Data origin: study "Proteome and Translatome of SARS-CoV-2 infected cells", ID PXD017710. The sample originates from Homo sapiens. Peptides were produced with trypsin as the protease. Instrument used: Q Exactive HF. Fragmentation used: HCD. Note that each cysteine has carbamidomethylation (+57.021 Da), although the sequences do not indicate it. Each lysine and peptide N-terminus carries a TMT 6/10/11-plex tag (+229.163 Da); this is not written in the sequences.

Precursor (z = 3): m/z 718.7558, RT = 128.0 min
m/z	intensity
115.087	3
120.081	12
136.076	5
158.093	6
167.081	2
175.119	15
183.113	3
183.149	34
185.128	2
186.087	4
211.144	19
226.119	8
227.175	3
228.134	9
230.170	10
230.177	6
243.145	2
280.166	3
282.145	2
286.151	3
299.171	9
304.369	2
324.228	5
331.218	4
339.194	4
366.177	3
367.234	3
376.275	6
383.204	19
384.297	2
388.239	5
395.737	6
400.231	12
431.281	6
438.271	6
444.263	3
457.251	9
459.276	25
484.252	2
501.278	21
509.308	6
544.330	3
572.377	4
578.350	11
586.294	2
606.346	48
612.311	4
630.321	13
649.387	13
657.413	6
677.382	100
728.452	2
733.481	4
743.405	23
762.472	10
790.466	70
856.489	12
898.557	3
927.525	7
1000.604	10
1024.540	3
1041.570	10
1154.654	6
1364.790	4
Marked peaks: y1 175.119 | y3 400.231 | y4 501.278 | y5 630.321 | y6 743.405 | y7 856.489 | y8 927.525 | y9 1041.570 | y10 1154.654 | y12 1364.790 | b1 331.218 | b2 388.239 | b3 459.276 | b4 606.346 | b5 677.382 | b6 790.466 | b8 1000.604 | y1-NH3 158.093 | y2-NH3 286.151 | y3-NH3 383.204 | y4-NH3 484.252 | y5-H2O 612.311 | y9-NH3 1024.540 | a3 431.281 | a4 578.350 | a5 649.387 | a6 762.472 | internal LP-CO 183.149 | internal AL 185.128 | internal NA 186.087 | internal LP 211.144 | internal PQ 226.119 | internal IL 227.175 | internal LN 228.134 | internal LNA 299.171 | internal LPI 324.228 | internal PILN 438.271 | internal PILNA 509.308 | imm F 120.081 | whole tag 230.170
Suggested sequence: TGAFALPILNALLETPQR [very strong, 99%]
Share of listed intensity explained: 87% | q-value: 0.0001 | Source protein: Probable ATP-dependent RNA helicase DDX47 (DDX47, Q9H0S4) | Residues: 75-92